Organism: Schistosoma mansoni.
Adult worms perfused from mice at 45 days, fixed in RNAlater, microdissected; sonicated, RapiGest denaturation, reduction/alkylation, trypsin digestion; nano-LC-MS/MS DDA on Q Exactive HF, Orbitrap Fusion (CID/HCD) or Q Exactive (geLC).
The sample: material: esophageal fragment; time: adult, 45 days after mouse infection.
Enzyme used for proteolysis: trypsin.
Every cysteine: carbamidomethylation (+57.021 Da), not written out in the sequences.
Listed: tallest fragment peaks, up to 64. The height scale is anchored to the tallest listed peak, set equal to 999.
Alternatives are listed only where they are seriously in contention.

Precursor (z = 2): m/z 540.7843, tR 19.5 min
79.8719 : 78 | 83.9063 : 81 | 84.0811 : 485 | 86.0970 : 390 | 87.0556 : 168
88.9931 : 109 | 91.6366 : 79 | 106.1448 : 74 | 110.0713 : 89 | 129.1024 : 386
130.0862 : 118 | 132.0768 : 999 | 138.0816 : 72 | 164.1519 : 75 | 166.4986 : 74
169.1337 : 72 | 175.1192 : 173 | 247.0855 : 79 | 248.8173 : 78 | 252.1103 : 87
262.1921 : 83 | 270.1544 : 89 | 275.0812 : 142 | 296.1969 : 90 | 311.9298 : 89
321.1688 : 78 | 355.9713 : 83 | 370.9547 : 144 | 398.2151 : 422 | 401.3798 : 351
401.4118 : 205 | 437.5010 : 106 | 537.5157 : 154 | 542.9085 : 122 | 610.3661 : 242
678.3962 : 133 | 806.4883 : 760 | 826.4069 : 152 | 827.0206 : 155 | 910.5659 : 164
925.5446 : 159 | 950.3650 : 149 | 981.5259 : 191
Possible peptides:
  NCPVVIHNK (high)
Modifications: only the fixed ones
Elemental formula: C46H77N15O13S
Precursor mass error: -0.5 ppm
Bond coverage: 3 of 8
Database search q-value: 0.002
Species: Schistosoma mansoni
Precursor neutral mass: 1079.554 Da
Peak assignments: 84.0811 imm K-NH3, 86.0970 imm L/I, 87.0556 a1, 110.0713 imm H, 129.1024 y1-H2O, 130.0862 y1-NH3, 247.0855 a2, 275.0812 b2, 296.1969 PVV internal, 398.2151 y3, 610.3661 y5, 806.4883 y7